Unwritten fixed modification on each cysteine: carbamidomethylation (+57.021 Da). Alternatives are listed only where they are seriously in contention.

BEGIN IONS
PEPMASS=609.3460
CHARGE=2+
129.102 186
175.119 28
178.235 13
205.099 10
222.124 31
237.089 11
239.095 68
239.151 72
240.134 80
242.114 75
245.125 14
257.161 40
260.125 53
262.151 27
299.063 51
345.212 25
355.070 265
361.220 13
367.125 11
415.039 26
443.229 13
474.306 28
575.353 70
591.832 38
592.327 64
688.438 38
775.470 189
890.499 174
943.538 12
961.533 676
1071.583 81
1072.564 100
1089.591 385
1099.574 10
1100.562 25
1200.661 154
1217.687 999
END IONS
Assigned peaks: 175.119 [y1 +R], 262.151 [y2 +S], 361.220 [y3 +V], 474.306 [y4 +L], 575.353 [y5 +T], 688.438 [y6 +L], 775.470 [y7 +S], 890.499 [y8 +D], 961.533 [y9 +A], 1089.591 [y10 +Q], 257.161 [b2 +KQ], 443.229 [b4 +AD], 245.125 [y2-NH3], 1071.583 [y10-H2O], 1072.564 [y10-NH3], 239.151 [b2-H2O], 240.134 [b2-NH3], 1217.687 [precursor]
Top candidate: KQADSLTLVSR - 99%
Cleavages seen: 10 of 10; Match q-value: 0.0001; Source protein: Ornithine aminotransferase (LOC113501941, A0A7E5WEH0); Measured neutral mass: 1216.677 Da

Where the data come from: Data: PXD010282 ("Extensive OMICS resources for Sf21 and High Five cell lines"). Species listed for the study: Spodoptera frugiperda and Trichoplusia ni. Sample conditions: strain: High Five; material: cells; extract: tryptic peptides, high pH reversed-phase prefractionated; method: MaxQuant Andromeda peak list, HCD FTMS. The digest was prepared with trypsin. Charge deconvolution was applied to those fragments whose charge was readable.